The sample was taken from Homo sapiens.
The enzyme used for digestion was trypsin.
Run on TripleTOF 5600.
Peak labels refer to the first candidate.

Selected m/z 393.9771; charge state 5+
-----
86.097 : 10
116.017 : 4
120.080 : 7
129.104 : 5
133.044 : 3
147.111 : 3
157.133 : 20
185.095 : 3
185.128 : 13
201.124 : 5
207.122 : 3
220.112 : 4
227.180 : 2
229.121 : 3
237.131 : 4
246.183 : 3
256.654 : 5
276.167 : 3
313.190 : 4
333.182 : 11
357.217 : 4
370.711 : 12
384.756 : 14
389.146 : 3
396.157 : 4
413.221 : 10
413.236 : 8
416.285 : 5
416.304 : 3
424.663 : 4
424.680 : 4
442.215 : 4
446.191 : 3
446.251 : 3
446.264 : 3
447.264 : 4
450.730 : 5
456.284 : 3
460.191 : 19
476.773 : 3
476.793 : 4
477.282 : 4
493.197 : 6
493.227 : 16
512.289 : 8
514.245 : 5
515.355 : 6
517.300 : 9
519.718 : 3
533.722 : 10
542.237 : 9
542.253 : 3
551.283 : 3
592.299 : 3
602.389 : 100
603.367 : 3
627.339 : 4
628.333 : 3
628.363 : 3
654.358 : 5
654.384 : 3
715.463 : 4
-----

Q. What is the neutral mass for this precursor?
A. Computed: 1964.849 Da. Method: (m/z − 1.00728) × 5.

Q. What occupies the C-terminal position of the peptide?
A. Residue: arginine (R).

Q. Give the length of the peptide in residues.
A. Length: 16 residues.

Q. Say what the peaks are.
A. y2 +TR 276.167 | y3 +H 413.221 | y4 +V 512.289 | y4++ 256.654 | y5++ +L 313.190 | y6++ +D 370.711 | b2 +VH 237.131 | b6++ 396.157 | b7++ +G 424.663 | b8++ +A 460.191 | b9++ +F 533.722 | y7-NH3++ 442.215 | internal C(+57.02)DL 389.146 | imm. L/I 86.097 | imm. F 120.080 | imm. C(cam) 133.044

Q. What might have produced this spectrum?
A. VHC(+57.02)C(+57.02)PHGAFC(+57.02)DLVHTR
ID confidence: 99%

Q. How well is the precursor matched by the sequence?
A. That is an error of -3.3 ppm, since the calculated m/z is 393.9784.

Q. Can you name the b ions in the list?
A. b2, b6, b7, b8 and b9.

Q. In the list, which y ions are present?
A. y2, y3, y4, y5 and y6.

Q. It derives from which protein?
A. Progranulin (GRN, P28799), residues 162 to 177.